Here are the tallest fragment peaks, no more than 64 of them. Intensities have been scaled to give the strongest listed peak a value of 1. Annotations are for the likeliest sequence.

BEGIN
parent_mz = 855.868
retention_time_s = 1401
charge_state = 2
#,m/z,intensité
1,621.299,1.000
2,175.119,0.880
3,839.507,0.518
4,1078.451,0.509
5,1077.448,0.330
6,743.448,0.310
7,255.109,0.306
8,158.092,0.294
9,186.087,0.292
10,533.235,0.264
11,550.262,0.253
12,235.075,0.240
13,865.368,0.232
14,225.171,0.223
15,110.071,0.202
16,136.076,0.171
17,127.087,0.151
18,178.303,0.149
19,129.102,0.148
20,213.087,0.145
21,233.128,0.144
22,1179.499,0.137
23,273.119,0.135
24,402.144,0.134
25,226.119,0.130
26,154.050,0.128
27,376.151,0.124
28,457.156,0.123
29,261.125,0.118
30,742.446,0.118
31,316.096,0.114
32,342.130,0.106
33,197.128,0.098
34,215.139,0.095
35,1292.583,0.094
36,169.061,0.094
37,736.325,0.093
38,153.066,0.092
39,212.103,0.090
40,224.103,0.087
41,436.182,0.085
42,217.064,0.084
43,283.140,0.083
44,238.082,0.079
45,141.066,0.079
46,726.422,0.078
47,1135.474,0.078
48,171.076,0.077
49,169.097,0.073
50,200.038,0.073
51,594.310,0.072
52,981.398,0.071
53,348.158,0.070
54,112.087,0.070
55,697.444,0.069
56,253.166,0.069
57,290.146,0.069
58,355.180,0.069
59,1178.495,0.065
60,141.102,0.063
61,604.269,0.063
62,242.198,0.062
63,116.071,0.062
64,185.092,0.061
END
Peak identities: {"175.119": "y1+", "290.146": "y2+", "550.262": "y4+", "621.299": "y5+", "736.325": "y6+", "865.368": "y7+", "1077.448": "y9+", "1178.495": "y10+", "186.087": "b2+", "273.119": "b3+", "533.235": "b5+", "436.182": "y3-NH3+", "604.269": "y5-NH3+", "169.061": "b2-NH3+", "255.109": "b3-H2O+", "402.144": "b4-H2O+", "158.092": "a2+", "141.102": "int. AP-CO", "169.097": "int. AP", "185.092": "int. PD-CO", "197.128": "int. LT-H2O", "213.087": "int. PD", "215.139": "int. LT", "217.064": "int. SM(ox)-H2O", "235.075": "int. SM(ox)", "261.125": "int. M(ox)L", "342.130": "int. PDE", "348.158": "int. SM(ox)L", "376.151": "int. PYD", "457.156": "int. PDED", "112.087": "Imm-R-NH3", "136.076": "Imm-Y"}
Match: NASM(ox)LTPDEDAPYDR
How sure: 99%
Lower-ranked matches: none found
Mods: oxidation on M4
Chemical formula: C70H107N19O29S
Backbone bonds with an ion: 10 of 14
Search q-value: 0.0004

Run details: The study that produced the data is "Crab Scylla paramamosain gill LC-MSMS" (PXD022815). Sample: Scylla paramamosain. The proteins were cleaved with trypsin. MS instrument: Orbitrap Fusion Lumos | fragmentation: HCD.